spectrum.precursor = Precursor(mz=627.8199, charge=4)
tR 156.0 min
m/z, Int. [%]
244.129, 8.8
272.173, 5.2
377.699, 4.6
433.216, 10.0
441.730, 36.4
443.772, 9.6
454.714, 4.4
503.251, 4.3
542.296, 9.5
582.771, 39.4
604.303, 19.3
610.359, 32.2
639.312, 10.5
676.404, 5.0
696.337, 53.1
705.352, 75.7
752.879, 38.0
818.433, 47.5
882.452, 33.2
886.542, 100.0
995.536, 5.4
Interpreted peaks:
y4	503.251
y5	604.303
y6	705.352
y7	818.433
b8++	454.714
b10++	582.771
b11++	639.312
b12++	696.337
b13++	752.879
Suggested sequence: VRHGVDEDQQLNLWLTTDNVR (strong, 90%)
Modified residues: none
Molecular formula: C107H170N34O36
Calculated monoisotopic mass: 2507.2517 Da
Mass error: -0.5 ppm
Matched intensity: 53%
Bonds covered: 9 of 20
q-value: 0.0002
Order not shown by the fragments: V1-D8, D18-R21

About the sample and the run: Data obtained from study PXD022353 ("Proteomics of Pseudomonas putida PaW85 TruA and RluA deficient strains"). Sample from Pseudomonas putida KT2440. Sample details: strain: PaW85 (KT2440 isogenic); material: whole cells; genotype: wild type; medium: M9 glucose + casamino acids; time: mid-log phase. Digestion: trypsin. Data acquired on LTQ Orbitrap XL.